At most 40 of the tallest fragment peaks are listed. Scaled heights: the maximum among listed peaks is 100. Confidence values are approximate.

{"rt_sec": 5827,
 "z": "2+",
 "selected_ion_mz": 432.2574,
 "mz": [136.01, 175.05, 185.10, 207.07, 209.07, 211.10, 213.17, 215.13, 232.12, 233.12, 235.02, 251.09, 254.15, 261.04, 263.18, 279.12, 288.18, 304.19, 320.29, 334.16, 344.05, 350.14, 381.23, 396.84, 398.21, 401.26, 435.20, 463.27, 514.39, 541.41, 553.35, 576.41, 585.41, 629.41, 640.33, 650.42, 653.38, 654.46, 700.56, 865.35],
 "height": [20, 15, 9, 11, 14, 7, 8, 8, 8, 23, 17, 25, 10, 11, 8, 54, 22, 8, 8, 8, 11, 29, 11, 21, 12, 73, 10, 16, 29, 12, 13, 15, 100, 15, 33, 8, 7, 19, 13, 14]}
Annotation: y1 (175.05) | y2 (288.18) | y3 (401.26) | y4 (514.39) | y5 (585.41) | y6 (700.56) | b2 (279.12) | b3 (350.14) | b4 (463.27) | b5 (576.41) | b2-H2O (261.04) | a2 (251.09) | a4 (435.20)
Top hit: YDALLIR
Probability correct: 0.99
Calculated monoisotopic mass: 862.4913 Da | Error: +10.4 ppm | Matched intensity: 55% | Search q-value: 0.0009 | Neutral mass: 862.500 Da | Residues the ladder does not order: none

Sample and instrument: The sample was sourced from Leishmania donovani. Sample conditions: strain: HU3; material: promastigote cells; time: mid-logarithmic growth phase; medium: RPMI with 10% fetal bovine serum and hemin. The protein sample was treated with trypsin for digestion. Note that the instrument was LTQ Orbitrap Velos. Fragment m/z values are accurate only to about 0.5.